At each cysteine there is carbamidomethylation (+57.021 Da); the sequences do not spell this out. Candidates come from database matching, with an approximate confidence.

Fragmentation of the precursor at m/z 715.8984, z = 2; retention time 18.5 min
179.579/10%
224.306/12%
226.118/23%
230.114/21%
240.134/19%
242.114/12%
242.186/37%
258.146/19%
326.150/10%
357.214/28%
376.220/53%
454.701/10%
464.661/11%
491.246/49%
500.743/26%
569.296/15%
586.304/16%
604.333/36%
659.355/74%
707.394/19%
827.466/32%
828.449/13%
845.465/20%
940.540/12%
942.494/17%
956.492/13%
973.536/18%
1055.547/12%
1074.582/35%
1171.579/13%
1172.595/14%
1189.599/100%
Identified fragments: 376.220 y(3) +TQK, 491.246 y(4) +D, 604.333 y(5) +I, 845.465 y(7) +QI, 973.536 y(8) +Q, 1074.582 y(9) +T, 1189.599 y(10) +D, 659.355 y(11)++ +K, 242.186 b(2) +IK, 357.214 b(3) +D, 827.466 b(7), 940.540 b(8) +I, 258.146 y(2)-NH3, 828.449 y(7)-NH3, 956.492 y(8)-NH3, 1171.579 y(10)-H2O, 1172.595 y(10)-NH3, 586.304 y(10)-H2O++, 569.296 b(5)-NH3, 707.394 p-NH3++, 230.114 TQ internal
First choice: IKDTQQIIDTQK [99%]
PTMs: none; Elemental formula: C61H107N17O22; Error: +3.2 ppm; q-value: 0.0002; Observed mass: 1429.782 Da

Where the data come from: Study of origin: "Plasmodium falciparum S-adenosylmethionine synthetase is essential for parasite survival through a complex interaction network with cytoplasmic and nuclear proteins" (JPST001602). Recorded for this sample: organism: Plasmodium falciparum; strain: NF54; extract: streptavidin pull-down of biotinylated proteins; method: nanoLC-MS/MS Orbitrap Exploris 480 DDA positive mode. The digesting enzyme was trypsin. The technique used to fragment the peptides was HCD.